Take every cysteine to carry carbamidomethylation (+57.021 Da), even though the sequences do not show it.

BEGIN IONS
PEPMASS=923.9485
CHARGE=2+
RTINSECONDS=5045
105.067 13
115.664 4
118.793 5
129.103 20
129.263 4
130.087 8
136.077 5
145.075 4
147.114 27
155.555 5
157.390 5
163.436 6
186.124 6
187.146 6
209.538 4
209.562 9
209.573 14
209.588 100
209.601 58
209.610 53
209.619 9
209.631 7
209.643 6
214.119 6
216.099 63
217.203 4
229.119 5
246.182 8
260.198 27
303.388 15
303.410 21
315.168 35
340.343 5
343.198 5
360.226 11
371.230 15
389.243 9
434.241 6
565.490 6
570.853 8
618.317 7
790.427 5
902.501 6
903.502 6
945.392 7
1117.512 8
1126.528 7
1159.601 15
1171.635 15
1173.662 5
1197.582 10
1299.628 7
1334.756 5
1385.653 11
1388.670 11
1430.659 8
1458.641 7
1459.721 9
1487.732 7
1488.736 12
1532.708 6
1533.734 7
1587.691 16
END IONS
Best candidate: SQVFSTASDGQTQVEIK plus a sodium ion in place of a proton (+21.982 Da), site not determined
ID confidence: 90%
Protein match: Heat shock 70 kDa protein cognate 5 (Hsc70-5, P29845); Protein positions: 469-485; Measured neutral mass: 1845.882 Da
Explained peaks: 216.10 (b2+); 315.17 (b3+); 147.11 (y1+); 260.20 (y2+); 129.10 (y1-H2O+); 1587.69 (b15+); 371.23 (y3-H2O+); 1385.65 (y13+); 1197.58 (y11+); 389.24 (y3+); 130.09 (y1-NH3+); 1430.66 (a14+); 945.39 (b9+); 1458.64 (b14+); 1126.53 (y10+); 1532.71 (y14+); 903.50 (y8+ isotope); 902.50 (y8+)

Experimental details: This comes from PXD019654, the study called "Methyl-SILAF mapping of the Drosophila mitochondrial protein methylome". The sample comes from Drosophila melanogaster. Digestion of the proteins employed trypsin. Fragmentation method: HCD.